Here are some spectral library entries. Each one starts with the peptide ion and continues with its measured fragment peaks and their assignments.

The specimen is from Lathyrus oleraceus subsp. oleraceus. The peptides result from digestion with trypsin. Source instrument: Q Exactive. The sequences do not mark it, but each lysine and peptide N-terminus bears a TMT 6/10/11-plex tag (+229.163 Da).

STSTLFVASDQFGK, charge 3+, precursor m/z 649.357
* add_peak(110.072, 0.09)
* add_peak(112.087, 0.03)
* add_peak(120.081, 0.63) [Imm-F]
* add_peak(133.061, 0.04)
* add_peak(136.076, 0.03)
* add_peak(158.092, 0.03)
* add_peak(171.113, 0.04) [internal-VA]
* add_peak(173.128, 0.04)
* add_peak(173.149, 0.03)
* add_peak(175.119, 0.11)
* add_peak(188.159, 0.04)
* add_peak(197.129, 0.03)
* add_peak(201.123, 0.03)
* add_peak(203.066, 0.06) [internal-SD]
* add_peak(219.149, 0.05)
* add_peak(227.102, 0.04)
* add_peak(230.170, 0.46) [tag ion]
* add_peak(231.113, 0.04)
* add_peak(244.093, 0.05) [internal-DQ]
* add_peak(253.248, 0.67)
* add_peak(255.256, 0.63)
* add_peak(257.260, 0.49)
* add_peak(259.268, 0.42)
* add_peak(288.203, 0.17)
* add_peak(317.202, 0.07) [b1+]
* add_peak(345.711, 0.04)
* add_peak(376.275, 0.25) [y1+]
* add_peak(388.239, 0.04)
* add_peak(418.250, 0.05) [b2+]
* add_peak(429.302, 0.03)
* add_peak(432.295, 0.03)
* add_peak(433.297, 0.65) [y2+]
* add_peak(442.323, 0.03)
* add_peak(457.297, 0.03)
* add_peak(473.329, 0.29)
* add_peak(505.282, 0.12) [b3+]
* add_peak(514.297, 0.06)
* add_peak(516.336, 0.03)
* add_peak(519.279, 0.03)
* add_peak(544.329, 0.05)
* add_peak(562.303, 0.05)
* add_peak(578.334, 0.07) [a4+]
* add_peak(580.366, 0.39) [y3+]
* add_peak(588.319, 0.20) [b4-H2O+]
* add_peak(602.371, 0.03)
* add_peak(606.330, 0.59) [b4+]
* add_peak(629.348, 0.03)
* add_peak(675.387, 0.03)
* add_peak(691.415, 0.15) [a5+]
* add_peak(692.408, 0.03)
* add_peak(701.401, 0.18) [b5-H2O+]
* add_peak(708.422, 0.09) [y4+]
* add_peak(718.410, 0.03)
* add_peak(719.414, 1.00) [b5+]
* add_peak(770.498, 0.03)
* add_peak(819.383, 0.10)
* add_peak(823.448, 0.06) [y5+]
* add_peak(838.484, 0.11) [a6+]
* add_peak(866.482, 0.57) [b6+]
* add_peak(890.461, 0.03)
* add_peak(910.483, 0.07) [y6+]
* add_peak(950.530, 0.03)
* add_peak(965.552, 0.07) [b7+]
* add_peak(981.522, 0.04) [y7+]
Conf.: high, 99%

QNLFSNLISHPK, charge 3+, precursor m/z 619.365
* add_peak(110.072, 0.21) [Imm-H]
* add_peak(120.081, 0.36) [Imm-F]
* add_peak(136.075, 0.18)
* add_peak(143.082, 0.02)
* add_peak(173.150, 0.07)
* add_peak(175.119, 0.04)
* add_peak(186.153, 0.04)
* add_peak(188.160, 0.03)
* add_peak(225.098, 0.03)
* add_peak(230.170, 0.67) [tag ion]
* add_peak(234.123, 0.04)
* add_peak(248.181, 0.04)
* add_peak(253.248, 0.84)
* add_peak(255.253, 0.62)
* add_peak(257.262, 0.42)
* add_peak(259.267, 0.29)
* add_peak(269.181, 0.03)
* add_peak(278.113, 0.03)
* add_peak(301.244, 0.02)
* add_peak(301.688, 0.02)
* add_peak(309.243, 0.02)
* add_peak(313.244, 0.02)
* add_peak(315.259, 0.04)
* add_peak(317.176, 0.02)
* add_peak(339.234, 0.05)
* add_peak(343.254, 0.04)
* add_peak(344.213, 0.03)
* add_peak(351.312, 0.03)
* add_peak(358.229, 0.03) [b1+]
* add_peak(358.711, 0.02)
* add_peak(367.229, 0.35)
* add_peak(372.707, 0.06)
* add_peak(376.276, 0.46) [y1+]
* add_peak(437.289, 0.03)
* add_peak(438.303, 0.04)
* add_peak(466.298, 0.36)
* add_peak(472.272, 0.10) [b2+]
* add_peak(473.329, 0.45) [y2+]
* add_peak(475.253, 0.05)
* add_peak(489.360, 0.26)
* add_peak(557.361, 0.02) [a3+]
* add_peak(560.397, 0.26)
* add_peak(585.356, 0.13) [b3+]
* add_peak(601.368, 0.08)
* add_peak(629.361, 0.25)
* add_peak(691.438, 0.06)
* add_peak(697.420, 0.02) [y4+]
* add_peak(698.383, 0.05)
* add_peak(715.408, 0.10)
* add_peak(732.425, 0.05) [b4+]
* add_peak(743.404, 1.00)
* add_peak(778.470, 0.03)
* add_peak(801.446, 0.03) [b5-H2O+]
* add_peak(819.456, 0.03) [b5+]
* add_peak(845.450, 0.09)
* add_peak(862.481, 0.19)
* add_peak(865.502, 0.14)
* add_peak(890.473, 0.25)
* add_peak(896.575, 0.03)
* add_peak(905.507, 0.03) [a6+]
* add_peak(915.488, 0.02) [b6-H2O+]
* add_peak(933.501, 0.20) [b6+]
* add_peak(944.526, 0.02)
* add_peak(1046.583, 0.03) [b7+]
Conf.: high, 99%

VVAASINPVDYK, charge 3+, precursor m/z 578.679
* add_peak(112.076, 0.02)
* add_peak(136.076, 0.03) [Imm-Y]
* add_peak(159.092, 0.05)
* add_peak(167.082, 0.02)
* add_peak(169.134, 0.35) [internal-PV-CO]
* add_peak(173.129, 0.08) [internal-SI-CO]
* add_peak(173.150, 0.04)
* add_peak(186.153, 0.03)
* add_peak(188.160, 0.02)
* add_peak(195.077, 0.03)
* add_peak(196.061, 0.04)
* add_peak(197.129, 0.08) [internal-PV]
* add_peak(201.123, 0.03) [internal-SI]
* add_peak(212.103, 0.03) [internal-NP]
* add_peak(228.134, 0.04) [internal-IN]
* add_peak(229.167, 0.02)
* add_peak(230.170, 0.58) [tag ion]
* add_peak(252.134, 0.02)
* add_peak(253.248, 0.64)
* add_peak(255.253, 0.51)
* add_peak(257.262, 0.31)
* add_peak(259.268, 0.21)
* add_peak(277.118, 0.03)
* add_peak(277.165, 0.02)
* add_peak(294.145, 0.04)
* add_peak(301.244, 0.18) [a1+]
* add_peak(311.172, 0.02) [internal-NPV]
* add_peak(312.155, 0.13) [internal-PVD]
* add_peak(329.238, 0.42) [b1+]
* add_peak(343.255, 0.02)
* add_peak(376.276, 0.38) [y1+]
* add_peak(400.312, 0.06) [a2+]
* add_peak(414.292, 0.04)
* add_peak(428.307, 0.44) [b2+]
* add_peak(471.350, 0.05) [a3+]
* add_peak(499.344, 0.65) [b3+]
* add_peak(513.359, 0.02)
* add_peak(515.339, 0.05)
* add_peak(538.337, 0.03)
* add_peak(539.339, 0.80) [y2+]
* add_peak(542.386, 0.07) [a4+]
* add_peak(569.377, 0.02)
* add_peak(570.381, 0.83) [b4+]
* add_peak(627.402, 0.04)
* add_peak(629.418, 0.15) [a5+]
* add_peak(636.355, 0.05) [y3-H2O+]
* add_peak(639.403, 0.65) [b5-H2O+]
* add_peak(654.366, 0.71) [y3+]
* add_peak(656.413, 0.03)
* add_peak(657.413, 1.00) [b5+]
* add_peak(664.349, 0.03)
* add_peak(724.494, 0.05)
* add_peak(742.503, 0.05) [a6+]
* add_peak(752.488, 0.17) [b6-H2O+]
* add_peak(753.434, 0.19) [y4+]
* add_peak(763.420, 0.03)
* add_peak(770.497, 0.10) [b6+]
* add_peak(839.516, 0.03)
* add_peak(850.487, 0.26) [y5+]
* add_peak(856.547, 0.03) [a7+]
* add_peak(884.540, 0.26) [b7+]
* add_peak(975.498, 0.02)
* add_peak(981.597, 0.03) [b8+]
* add_peak(995.672, 0.03)
Conf.: high, 99%

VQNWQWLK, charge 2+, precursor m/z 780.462
* add_peak(110.072, 0.09)
* add_peak(120.081, 0.04)
* add_peak(132.081, 0.01)
* add_peak(136.076, 0.03)
* add_peak(137.738, 0.01)
* add_peak(144.458, 0.01)
* add_peak(144.526, 0.01)
* add_peak(155.361, 0.01)
* add_peak(158.477, 0.01)
* add_peak(159.092, 0.06) [Imm-W]
* add_peak(173.150, 0.04)
* add_peak(178.450, 0.01)
* add_peak(186.153, 0.04)
* add_peak(187.471, 0.01)
* add_peak(188.160, 0.03)
* add_peak(189.933, 0.01)
* add_peak(210.123, 0.01)
* add_peak(229.167, 0.01)
* add_peak(230.170, 0.64) [tag ion]
* add_peak(238.152, 0.02)
* add_peak(243.109, 0.04)
* add_peak(243.964, 0.01)
* add_peak(248.181, 0.09)
* add_peak(253.248, 1.00)
* add_peak(255.147, 0.01)
* add_peak(255.251, 0.77)
* add_peak(257.262, 0.43)
* add_peak(259.266, 0.34)
* add_peak(301.207, 0.03)
* add_peak(301.244, 0.14) [a1+]
* add_peak(329.239, 0.12) [b1+]
* add_peak(329.626, 0.02)
* add_peak(352.520, 0.02)
* add_peak(367.138, 0.02)
* add_peak(376.276, 0.26) [y1+]
* add_peak(378.569, 0.02)
* add_peak(412.163, 0.02)
* add_peak(429.189, 0.04) [internal-QNW]
* add_peak(457.297, 0.15) [b2+]
* add_peak(489.359, 0.11) [y2+]
* add_peak(515.340, 0.02)
* add_peak(543.346, 0.04) [a3+]
* add_peak(571.339, 0.11) [b3+]
* add_peak(600.592, 0.02)
* add_peak(675.437, 0.15) [y3+]
* add_peak(729.426, 0.10) [a4+]
* add_peak(757.421, 0.07) [b4+]
* add_peak(774.445, 0.03)
* add_peak(803.493, 0.05) [y4+]
* add_peak(857.485, 0.05) [a5+]
* add_peak(885.478, 0.15) [b5+]
* add_peak(989.579, 0.04) [y5+]
* add_peak(1043.566, 0.04) [a6+]
* add_peak(1071.556, 0.05) [b6+]
* add_peak(1400.558, 0.04)
Conf.: high, 99%